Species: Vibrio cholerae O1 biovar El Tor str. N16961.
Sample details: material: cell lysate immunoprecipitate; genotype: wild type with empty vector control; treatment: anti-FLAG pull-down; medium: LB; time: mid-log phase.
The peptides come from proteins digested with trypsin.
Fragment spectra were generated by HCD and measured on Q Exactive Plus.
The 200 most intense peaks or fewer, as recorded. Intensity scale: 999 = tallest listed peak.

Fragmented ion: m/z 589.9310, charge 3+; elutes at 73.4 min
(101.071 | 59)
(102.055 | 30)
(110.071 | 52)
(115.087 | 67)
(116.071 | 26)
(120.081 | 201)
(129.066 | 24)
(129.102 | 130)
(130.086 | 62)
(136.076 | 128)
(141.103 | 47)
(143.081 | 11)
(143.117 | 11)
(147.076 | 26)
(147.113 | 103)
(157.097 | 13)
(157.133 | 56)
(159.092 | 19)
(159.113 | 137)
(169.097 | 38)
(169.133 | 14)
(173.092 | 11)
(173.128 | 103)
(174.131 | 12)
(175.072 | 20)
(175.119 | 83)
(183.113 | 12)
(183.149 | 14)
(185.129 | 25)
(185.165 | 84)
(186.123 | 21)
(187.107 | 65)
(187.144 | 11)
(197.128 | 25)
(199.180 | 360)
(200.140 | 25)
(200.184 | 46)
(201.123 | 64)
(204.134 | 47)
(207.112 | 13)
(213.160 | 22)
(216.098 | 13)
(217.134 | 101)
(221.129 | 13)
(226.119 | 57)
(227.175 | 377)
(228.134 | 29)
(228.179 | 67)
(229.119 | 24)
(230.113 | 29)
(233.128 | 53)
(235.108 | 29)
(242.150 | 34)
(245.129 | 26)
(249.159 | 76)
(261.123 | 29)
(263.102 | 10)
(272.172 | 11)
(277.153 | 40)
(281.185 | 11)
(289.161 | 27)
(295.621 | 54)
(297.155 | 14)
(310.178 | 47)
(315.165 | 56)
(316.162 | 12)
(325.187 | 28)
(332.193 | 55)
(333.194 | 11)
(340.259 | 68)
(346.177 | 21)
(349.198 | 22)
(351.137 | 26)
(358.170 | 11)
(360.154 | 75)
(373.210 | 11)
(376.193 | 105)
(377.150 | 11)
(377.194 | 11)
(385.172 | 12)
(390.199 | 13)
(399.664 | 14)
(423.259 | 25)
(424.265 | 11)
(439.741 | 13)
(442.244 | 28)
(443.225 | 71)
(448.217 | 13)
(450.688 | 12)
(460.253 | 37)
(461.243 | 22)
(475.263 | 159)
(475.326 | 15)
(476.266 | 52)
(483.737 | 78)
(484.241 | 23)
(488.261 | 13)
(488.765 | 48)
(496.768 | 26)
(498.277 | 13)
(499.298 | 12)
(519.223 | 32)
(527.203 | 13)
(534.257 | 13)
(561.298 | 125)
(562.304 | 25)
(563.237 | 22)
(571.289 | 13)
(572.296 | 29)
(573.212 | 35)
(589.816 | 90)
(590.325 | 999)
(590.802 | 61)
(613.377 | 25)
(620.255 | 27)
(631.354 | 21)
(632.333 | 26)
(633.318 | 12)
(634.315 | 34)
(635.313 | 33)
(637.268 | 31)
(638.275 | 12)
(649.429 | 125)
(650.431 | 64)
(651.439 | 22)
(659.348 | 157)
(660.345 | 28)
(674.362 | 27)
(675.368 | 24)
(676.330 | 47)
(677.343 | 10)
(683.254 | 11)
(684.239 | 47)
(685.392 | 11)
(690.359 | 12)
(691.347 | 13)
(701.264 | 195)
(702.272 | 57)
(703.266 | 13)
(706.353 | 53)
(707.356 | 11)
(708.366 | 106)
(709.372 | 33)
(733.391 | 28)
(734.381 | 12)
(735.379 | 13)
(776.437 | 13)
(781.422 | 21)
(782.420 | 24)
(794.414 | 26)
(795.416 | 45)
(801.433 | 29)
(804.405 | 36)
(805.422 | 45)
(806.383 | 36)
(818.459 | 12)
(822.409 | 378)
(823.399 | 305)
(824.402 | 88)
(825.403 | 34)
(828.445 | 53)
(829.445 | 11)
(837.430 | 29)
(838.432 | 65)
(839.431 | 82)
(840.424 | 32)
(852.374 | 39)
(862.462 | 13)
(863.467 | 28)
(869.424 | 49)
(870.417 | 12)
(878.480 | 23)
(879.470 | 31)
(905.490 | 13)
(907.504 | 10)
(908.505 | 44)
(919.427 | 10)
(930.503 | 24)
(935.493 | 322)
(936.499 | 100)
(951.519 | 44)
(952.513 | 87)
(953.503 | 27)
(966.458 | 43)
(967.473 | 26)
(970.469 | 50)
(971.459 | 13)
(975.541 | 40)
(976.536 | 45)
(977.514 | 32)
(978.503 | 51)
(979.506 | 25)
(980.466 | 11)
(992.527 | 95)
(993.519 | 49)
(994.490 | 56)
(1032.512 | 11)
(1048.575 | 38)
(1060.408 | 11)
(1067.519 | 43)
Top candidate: SSM(ox)HNQPFDFTQQGK - very high
Modified residues: oxidation on M3
Formula: C75H110N22O26S
Calculated monoisotopic mass: 1766.7682 Da
Precursor error: +1.7 ppm
Cleavages seen: 11 of 14
Neutral mass: 1766.771 Da
Residues whose order the peaks leave open: M3-N5
Fragment matches: 101.071 immonium Q, 110.071 immonium H, 120.081 immonium F, 129.102 y1-H2O, 130.086 y1-NH3, 147.076 a2, 147.113 y1, 175.072 b2, 186.123 y2-H2O, 187.107 y2-NH3, 204.134 y2, 315.165 y3-NH3, 332.193 y3, 333.194 y3 M+1, 346.177 y6-NH3(2+), 351.137 b6(2+), 358.170 int. TQQ, 360.154 int. PFD, 399.664 b7(2+), 442.244 y4-H2O, 443.225 y4-NH3, 460.253 y4, 527.203 int. M(ox)HNQ, 534.257 y9(2+), 561.298 y5, 562.304 y5 M+1, 573.212 b5, 637.268 b6-CH4SO, 638.275 b6-CH4SO M+1, 683.254 b6-H2O, 684.239 b6-NH3, 690.359 y6-H2O, 691.347 y6-NH3, 701.264 b6, 702.272 b6 M+1, 708.366 y6, 709.372 y6 M+1, 823.399 y7, 824.402 y7 M+1, 825.403 y7 M+2, 970.469 y8, 1060.408 b9, 1067.519 y9